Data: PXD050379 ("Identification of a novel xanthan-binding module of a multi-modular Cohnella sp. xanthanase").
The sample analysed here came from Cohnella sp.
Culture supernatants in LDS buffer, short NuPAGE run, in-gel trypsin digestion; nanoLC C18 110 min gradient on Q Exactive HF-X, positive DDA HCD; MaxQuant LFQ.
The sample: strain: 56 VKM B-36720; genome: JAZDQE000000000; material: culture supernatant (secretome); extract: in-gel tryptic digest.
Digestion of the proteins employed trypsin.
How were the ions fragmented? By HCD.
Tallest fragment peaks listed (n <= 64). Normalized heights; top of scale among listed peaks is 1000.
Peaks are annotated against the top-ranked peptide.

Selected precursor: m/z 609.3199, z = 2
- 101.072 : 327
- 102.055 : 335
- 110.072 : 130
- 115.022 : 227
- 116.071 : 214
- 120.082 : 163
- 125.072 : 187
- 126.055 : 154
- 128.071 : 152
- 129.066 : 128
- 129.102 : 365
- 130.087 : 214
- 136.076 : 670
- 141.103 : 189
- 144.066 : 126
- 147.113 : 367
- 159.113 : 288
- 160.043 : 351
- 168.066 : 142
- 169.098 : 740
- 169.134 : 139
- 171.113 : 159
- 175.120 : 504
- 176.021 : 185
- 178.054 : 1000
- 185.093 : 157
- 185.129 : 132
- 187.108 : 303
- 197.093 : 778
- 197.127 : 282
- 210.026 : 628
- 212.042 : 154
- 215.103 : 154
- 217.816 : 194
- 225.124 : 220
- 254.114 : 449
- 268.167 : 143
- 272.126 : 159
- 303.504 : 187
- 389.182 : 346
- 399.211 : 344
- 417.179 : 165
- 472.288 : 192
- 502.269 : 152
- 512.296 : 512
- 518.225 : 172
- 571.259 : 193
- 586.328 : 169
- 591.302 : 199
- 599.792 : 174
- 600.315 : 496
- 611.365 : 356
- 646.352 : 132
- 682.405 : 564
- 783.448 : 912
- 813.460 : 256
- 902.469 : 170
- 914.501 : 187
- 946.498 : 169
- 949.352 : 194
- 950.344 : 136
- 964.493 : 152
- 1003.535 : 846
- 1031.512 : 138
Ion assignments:
- 101.072: int. AG-CO
- 110.072: immonium H
- 116.071: a(1)+
- 129.066: int. AG
- 136.076: immonium Y
- 144.066: b(1)+
- 171.113: int. AV
- 175.120: y(1)+
- 187.108: a(2)+
- 197.093: b(2)-H2O+
- 215.103: b(2)+
- 254.114: b(3)-H2O+
- 272.126: b(3)+
- 399.211: y(3)+
- 417.179: b(4)-H2O+
- 502.269: y(9)++
- 512.296: y(4)+
- 518.225: b(5)-H2O+
- 600.315: precursor-H2O++
- 611.365: y(5)+
- 682.405: y(6)+
- 783.448: y(7)+
- 1003.535: y(9)+
Proposed peptide: (+42.01)-TAGYTAVISHR 80%; else other 20%